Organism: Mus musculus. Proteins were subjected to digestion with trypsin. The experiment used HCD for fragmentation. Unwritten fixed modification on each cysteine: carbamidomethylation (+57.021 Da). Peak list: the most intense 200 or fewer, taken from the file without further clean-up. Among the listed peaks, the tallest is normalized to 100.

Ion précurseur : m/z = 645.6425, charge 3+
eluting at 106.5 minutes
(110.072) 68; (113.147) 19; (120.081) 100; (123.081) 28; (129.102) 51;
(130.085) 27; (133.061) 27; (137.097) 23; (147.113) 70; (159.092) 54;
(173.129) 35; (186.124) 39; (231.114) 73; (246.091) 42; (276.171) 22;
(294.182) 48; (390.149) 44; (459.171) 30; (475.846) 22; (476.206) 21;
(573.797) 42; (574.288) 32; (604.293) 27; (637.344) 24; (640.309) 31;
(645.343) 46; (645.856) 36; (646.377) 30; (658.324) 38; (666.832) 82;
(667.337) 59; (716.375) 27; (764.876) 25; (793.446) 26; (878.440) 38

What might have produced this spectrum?
[Gln->pyro-Glu]-QFMNVWTDHEKEIFK
Assignment confidence: 0.99

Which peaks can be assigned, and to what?
immonium F at 120.081; y10^2 at 666.832; a2 at 231.114; y1 at 147.113; immonium H at 110.072; y10^2 13C at 667.337; immonium W at 159.092; y1-18 at 129.102; y2 at 294.182; b3 at 390.149; y9^2 at 573.797; int. MN at 246.091; y10-17^2 at 658.324; y1-17 at 130.085; y11^2 at 716.375; y6 at 793.446; y12-17^2 at 764.876; y2-18 at 276.171